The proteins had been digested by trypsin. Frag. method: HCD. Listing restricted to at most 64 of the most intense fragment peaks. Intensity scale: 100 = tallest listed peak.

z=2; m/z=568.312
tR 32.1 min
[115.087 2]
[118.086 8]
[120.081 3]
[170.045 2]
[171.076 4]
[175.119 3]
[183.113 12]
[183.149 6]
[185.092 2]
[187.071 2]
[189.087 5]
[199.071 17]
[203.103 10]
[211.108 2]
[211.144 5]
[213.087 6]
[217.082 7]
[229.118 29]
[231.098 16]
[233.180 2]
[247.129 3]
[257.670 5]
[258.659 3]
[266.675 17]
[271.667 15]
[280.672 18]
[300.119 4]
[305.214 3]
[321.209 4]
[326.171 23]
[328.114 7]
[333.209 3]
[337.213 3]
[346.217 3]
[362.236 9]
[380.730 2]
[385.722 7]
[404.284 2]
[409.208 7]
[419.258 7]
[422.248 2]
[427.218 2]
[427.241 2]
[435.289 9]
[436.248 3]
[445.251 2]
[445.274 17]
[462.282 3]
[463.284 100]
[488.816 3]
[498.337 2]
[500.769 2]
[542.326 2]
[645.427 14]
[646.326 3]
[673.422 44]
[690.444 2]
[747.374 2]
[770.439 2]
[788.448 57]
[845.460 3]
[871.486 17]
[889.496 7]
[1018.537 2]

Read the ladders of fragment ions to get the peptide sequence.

Since the precursor at m/z 568.312 has charge 2+, its neutral mass is 1134.609 Da.

b ions in order from the N-terminus, measured from a proton (1.007):
b1 362.236: +361.229 = G with the terminal +304.21
b2 463.284: +101.048 = T
b4 673.422: +210.138 = maybe L/I + P; order not shown
b5 788.448: +115.026 = D
b6 889.496: +101.048 = T
b7 1018.537: +129.041 = E
What is left from the last b ion to MH+ less water: 99.07 = V

Putting the steps together: (tmtpro)-GT{210.138}DTEV. This is not a full sequence.

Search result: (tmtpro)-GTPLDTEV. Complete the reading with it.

PL accounts for the 210.138 gap (calc. 210.137).
Peptide mass: 1134.609 Da (calculated).

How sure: very strong, 99%
Fragment matches: 118.086 [y1] | 183.149 [internal PL-CO] | 189.087 [internal DT-CO] | 199.071 [internal DT-H2O] | 203.103 [internal TE-CO] | 211.144 [internal PL] | 213.087 [internal TE-H2O] | 217.082 [internal DT] | 229.118 [y2-H2O] | 231.098 [internal TE] | 247.129 [y2] | 305.214 [intact tag] | 326.171 [internal PLD] | 362.236 [b1] | 427.218 [internal TPLD] | 435.289 [a2] | 445.274 [b2-H2O] | 463.284 [b2] | 542.326 [b3-H2O] | 645.427 [a4] | 673.422 [b4] | 770.439 [b5-H2O] | 788.448 [b5] | 871.486 [b6-H2O] | 889.496 [b6] | 1018.537 [b7]